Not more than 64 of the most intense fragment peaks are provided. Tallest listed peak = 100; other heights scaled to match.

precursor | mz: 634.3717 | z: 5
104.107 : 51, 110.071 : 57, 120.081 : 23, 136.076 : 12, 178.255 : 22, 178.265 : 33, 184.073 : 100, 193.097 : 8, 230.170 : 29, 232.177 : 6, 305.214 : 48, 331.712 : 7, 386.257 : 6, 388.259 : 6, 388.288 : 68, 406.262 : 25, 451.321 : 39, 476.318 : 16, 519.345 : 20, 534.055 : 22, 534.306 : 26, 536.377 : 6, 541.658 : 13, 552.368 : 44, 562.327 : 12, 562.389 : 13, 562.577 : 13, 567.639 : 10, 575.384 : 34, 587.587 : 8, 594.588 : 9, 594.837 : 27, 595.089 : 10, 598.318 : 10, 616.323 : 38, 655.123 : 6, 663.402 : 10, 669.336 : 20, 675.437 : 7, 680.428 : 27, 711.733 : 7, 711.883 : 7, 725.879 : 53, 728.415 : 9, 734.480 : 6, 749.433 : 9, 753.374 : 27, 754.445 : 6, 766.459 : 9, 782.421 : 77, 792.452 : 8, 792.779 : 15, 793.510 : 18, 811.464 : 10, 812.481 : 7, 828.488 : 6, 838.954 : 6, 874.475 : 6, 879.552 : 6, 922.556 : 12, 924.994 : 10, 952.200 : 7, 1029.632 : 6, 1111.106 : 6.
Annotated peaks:
- 782.421: b11^2+
- 110.071: imm(H)
- 725.879: b10^2+
- 305.214: intact tag
- 552.368: y2
- 451.321: y1
- 753.374: b4
- 680.428: y3
- 120.081: imm(F)
- 669.336: b9^2+
- 793.510: y4
- 922.556: y5
- 567.639: b12^3+
- 663.402: y3-NH3
- 749.433: b14^3+
- 792.452: b15^3+
- 675.437: internal-K(+304.21)IE
- 711.733: b13^3+
- 331.712: y3-H2O^2+
- 734.480: y7^2+
- 388.259: y4-H2O^2+
Sequences that fit:
* (+304.21)-GFEDDRIEALLHK(+304.21)IEIQTK(+304.21) (prob. 0.99)
Monoisotopic mass: 3166.8172 Da
Precursor mass error: +1.6 ppm
Share of listed intensity explained: 40%
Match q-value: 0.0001
Precursor neutral mass: 3166.822 Da

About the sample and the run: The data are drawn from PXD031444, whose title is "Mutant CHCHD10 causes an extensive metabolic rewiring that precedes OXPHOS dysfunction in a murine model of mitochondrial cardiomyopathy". The sample originates from Mus musculus. The sample was digested using trypsin. Tandem mass spectra were obtained on Orbitrap Fusion Lumos by means of HCD fragmentation.